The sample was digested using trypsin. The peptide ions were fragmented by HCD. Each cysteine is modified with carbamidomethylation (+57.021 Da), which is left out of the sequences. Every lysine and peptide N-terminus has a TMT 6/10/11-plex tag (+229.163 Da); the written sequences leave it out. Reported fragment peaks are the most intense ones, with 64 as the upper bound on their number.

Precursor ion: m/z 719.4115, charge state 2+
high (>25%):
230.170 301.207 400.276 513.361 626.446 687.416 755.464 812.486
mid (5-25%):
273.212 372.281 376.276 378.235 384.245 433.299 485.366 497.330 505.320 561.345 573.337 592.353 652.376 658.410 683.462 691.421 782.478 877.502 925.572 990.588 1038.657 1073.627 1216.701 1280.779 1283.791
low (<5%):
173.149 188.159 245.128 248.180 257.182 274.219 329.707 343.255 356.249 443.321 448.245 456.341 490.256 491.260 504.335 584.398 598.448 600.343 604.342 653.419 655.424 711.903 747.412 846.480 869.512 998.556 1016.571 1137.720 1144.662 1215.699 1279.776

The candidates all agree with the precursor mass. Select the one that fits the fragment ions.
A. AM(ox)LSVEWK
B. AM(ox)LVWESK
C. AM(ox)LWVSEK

C fits best. Matched b and y ions per candidate: 6 for A, 7 for B and 10 for C.

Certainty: 99%
Fragment assignments: cleaved tag 230.170; a1 273.212; b1 301.207; y1 376.276; b2-CH4SO 384.245; b2 448.245; b3-CH4SO 497.330; y2 505.320; y3 592.353; p-CH4SO^2 687.416; y4 691.421; b4 747.412; b5-CH4SO 782.478; b5 846.480; b6-CH4SO 869.512; y5 877.502; y6 990.588; b7-CH4SO 998.556; y7-CH4SO 1073.627
Probably mixed in: AVLLGPPGAGK (2+), giving b2 400.276; y2 433.299; y3 504.335; b3 513.361; b4 626.446; y5 658.410; y6 755.464; y7 812.486; y8 925.572; y9 1038.657; y10 1137.720